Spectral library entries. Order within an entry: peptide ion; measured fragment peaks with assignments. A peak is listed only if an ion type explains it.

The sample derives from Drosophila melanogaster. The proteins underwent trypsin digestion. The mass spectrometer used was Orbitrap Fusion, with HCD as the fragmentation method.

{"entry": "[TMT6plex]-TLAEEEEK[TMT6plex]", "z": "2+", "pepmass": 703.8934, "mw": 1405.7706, "mass": [230.17, 331.22, 376.28, 444.30, 963.48, 644.38, 515.34, 505.32, 902.47, 1076.57, 763.40, 303.22, 773.42, 1031.51, 634.36, 892.45, 416.31, 694.89, 616.39, 487.35, 1003.52, 259.09, 616.35, 426.29], "I": [1.00, 0.38, 0.31, 0.25, 0.23, 0.21, 0.20, 0.19, 0.18, 0.18, 0.17, 0.17, 0.16, 0.15, 0.13, 0.13, 0.11, 0.10, 0.07, 0.05, 0.04, 0.03, 0.03, 0.03], "ion": ["intact tag", "b1+", "y1+", "b2+", "y6+", "b4+", "b3+", "y2+", "b6+", "y7+", "y4+", "a1+", "b5+", "b7+", "y3+", "y5+", "a2+", "precursor-H2O++", "a4+", "a3+", "a7+", "internal EE", "y3-H2O+", "b2-H2O+"]}
Probability correct: 0.99

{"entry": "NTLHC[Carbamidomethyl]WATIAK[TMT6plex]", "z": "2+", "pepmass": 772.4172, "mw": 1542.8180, "mass": [110.07, 447.31, 732.48, 376.27, 230.17, 298.10, 661.44, 216.10, 918.56, 188.10, 466.24, 560.40, 1078.59, 198.09, 251.15, 438.24, 311.17, 223.15, 319.12, 329.18, 411.18, 626.27, 598.28, 347.12, 418.15, 484.18, 270.10, 352.20, 519.20, 449.21, 159.09], "I": [1.00, 0.39, 0.27, 0.26, 0.26, 0.21, 0.20, 0.17, 0.13, 0.12, 0.11, 0.11, 0.09, 0.09, 0.09, 0.08, 0.08, 0.08, 0.07, 0.06, 0.06, 0.06, 0.06, 0.05, 0.04, 0.03, 0.03, 0.03, 0.03, 0.02, 0.02], "ion": ["immonium H", "y2+", "y5+", "y1+", "intact tag", "internal HC[Carbamidomethyl]", "y4+", "b2+", "y6+", "a2+", "b4+", "y3+", "y7+", "b2-H2O+", "internal LH", "a4+", "b3-H2O+", "internal LH-CO", "internal C[Carbamidomethyl]W-CO", "b3+", "internal LHC[Carbamidomethyl]", "b5+", "a5+", "internal C[Carbamidomethyl]W", "internal C[Carbamidomethyl]WA", "internal HC[Carbamidomethyl]W", "internal HC[Carbamidomethyl]-CO", "internal TLH", "internal C[Carbamidomethyl]WAT", "b4-NH3+", "immonium W"]}
Probability correct: 0.99